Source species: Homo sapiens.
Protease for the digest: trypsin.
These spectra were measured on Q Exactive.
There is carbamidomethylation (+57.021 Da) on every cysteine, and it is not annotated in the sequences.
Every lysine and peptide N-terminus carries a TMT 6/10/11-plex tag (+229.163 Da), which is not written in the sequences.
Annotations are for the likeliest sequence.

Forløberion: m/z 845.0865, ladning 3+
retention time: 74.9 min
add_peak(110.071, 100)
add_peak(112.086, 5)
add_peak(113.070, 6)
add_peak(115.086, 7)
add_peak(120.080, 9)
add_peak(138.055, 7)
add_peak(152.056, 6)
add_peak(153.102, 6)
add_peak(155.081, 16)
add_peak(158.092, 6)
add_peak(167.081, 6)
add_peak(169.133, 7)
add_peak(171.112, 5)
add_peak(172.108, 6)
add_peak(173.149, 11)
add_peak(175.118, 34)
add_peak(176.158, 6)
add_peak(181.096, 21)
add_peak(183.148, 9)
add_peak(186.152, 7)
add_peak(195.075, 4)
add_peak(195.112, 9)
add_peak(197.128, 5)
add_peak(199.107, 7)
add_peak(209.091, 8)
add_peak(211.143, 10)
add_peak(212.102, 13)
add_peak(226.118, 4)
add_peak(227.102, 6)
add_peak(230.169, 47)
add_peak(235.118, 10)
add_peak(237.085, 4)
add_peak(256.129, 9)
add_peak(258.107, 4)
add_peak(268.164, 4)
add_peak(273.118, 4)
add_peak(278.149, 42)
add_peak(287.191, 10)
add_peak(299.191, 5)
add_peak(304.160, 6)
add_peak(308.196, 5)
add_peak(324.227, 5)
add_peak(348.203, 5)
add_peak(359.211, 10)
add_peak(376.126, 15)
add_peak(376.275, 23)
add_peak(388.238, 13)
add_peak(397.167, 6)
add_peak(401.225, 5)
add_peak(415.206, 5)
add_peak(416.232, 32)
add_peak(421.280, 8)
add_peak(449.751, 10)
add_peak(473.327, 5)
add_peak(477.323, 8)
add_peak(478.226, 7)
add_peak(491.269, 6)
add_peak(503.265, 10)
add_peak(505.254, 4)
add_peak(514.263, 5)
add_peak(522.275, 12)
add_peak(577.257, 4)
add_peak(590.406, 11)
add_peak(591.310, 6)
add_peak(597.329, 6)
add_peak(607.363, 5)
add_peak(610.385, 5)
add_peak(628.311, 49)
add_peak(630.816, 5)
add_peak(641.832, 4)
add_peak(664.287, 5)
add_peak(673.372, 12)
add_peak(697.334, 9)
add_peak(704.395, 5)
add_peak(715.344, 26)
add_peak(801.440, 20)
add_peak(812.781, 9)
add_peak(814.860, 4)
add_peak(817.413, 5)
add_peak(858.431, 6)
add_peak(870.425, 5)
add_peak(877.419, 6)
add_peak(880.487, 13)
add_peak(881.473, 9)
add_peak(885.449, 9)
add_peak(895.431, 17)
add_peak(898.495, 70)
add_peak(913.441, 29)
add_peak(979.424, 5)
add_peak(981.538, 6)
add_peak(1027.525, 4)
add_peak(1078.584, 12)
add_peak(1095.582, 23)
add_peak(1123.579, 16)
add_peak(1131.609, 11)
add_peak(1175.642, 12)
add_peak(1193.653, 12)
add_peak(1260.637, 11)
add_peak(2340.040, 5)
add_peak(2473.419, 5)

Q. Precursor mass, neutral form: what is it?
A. 2532.238 Da, obtained as 3 × (m/z − 1.00728).

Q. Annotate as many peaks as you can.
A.
mz,ion
110.07,immonium H
112.09,immonium R-NH3
158.09,y1-NH3
171.11,internal PT-CO
175.12,y1
181.10,internal PT-H2O
183.15,internal PL-CO
195.11,internal PP
199.11,internal PT
209.09,internal EP-H2O
211.14,internal PL
227.10,internal EP
230.17,cleaved tag
235.12,internal HP
273.12,y2-NH3
287.19,b1
308.20,internal PPI
324.23,internal PIL
348.20,internal PLH
376.13,internal PPT[Phospho]
388.24,a2
397.17,internal PDSP
401.23,y7++
416.23,b2
421.28,internal PPIL
449.75,y8++
478.23,y4
491.27,y9-H3PO4++
591.31,y5
628.31,b4
630.82,b10++
697.33,b5-H2O
704.40,y6
715.34,b5
801.44,y7
880.49,y8-H2O
881.47,y8-NH3
885.45,a7
895.43,b7-H2O
898.50,y8
913.44,b7
981.54,y9-H3PO4
1078.58,y10-H3PO4
1095.58,a9
1123.58,b9
1175.64,y11-H3PO4
1260.64,b10

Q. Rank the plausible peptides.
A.
- GEPDSPTPLHPPT[Phospho]PPILSTDR: high, 99%

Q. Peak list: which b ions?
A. b1, b2, b4, b5, b7, b9 and b10.

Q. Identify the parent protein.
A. Histone-lysine N-methyltransferase 2A (KMT2A, Q03164), residues 1833 to 1853.